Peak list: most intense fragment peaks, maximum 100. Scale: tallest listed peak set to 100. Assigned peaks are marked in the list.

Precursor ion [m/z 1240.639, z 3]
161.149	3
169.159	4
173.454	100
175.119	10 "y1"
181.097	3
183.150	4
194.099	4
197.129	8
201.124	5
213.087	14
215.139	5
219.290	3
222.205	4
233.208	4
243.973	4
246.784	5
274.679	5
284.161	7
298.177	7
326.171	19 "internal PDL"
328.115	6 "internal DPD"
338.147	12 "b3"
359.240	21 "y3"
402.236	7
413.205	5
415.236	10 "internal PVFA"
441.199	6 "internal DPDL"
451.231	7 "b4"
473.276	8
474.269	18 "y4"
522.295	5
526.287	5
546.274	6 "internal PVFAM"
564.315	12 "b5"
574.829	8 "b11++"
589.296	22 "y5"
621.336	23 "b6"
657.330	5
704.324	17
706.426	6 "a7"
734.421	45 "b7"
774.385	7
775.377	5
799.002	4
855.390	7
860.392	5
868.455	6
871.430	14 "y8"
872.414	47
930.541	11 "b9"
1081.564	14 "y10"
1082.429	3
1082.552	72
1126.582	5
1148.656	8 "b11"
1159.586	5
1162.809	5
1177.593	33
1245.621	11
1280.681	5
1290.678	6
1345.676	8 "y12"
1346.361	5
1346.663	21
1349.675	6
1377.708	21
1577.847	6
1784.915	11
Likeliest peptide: EAHLLGIPVFAMIDTNVDPDLITYPIPANDDAIR (0.90)
Explained intensity: 35% | Backbone bonds with an ion: 14 of 33 | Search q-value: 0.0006 | Source protein: Small ribosomal subunit protein uS2 (rpsB, Q8RIH7) | Protein positions: 176-209 | Species: Fusobacterium nucleatum | Measured neutral mass: 3718.895 Da | Order not fixed by the main ion series: E1-H3, P8-V9, F10-A11, M12-I22, T23-Y24, P25-I26, P27-N29, A32-I33

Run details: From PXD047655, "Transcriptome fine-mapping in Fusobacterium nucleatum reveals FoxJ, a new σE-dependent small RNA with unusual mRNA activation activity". The biological material was derived from Fusobacterium nucleatum subsp. nucleatum ATCC 23726. Recorded for this sample: strain: ATCC 23726; material: cells; genome: NZ_CP028109.1. For digestion, trypsin was used. Spectra from Orbitrap Fusion, fragmentation method HCD.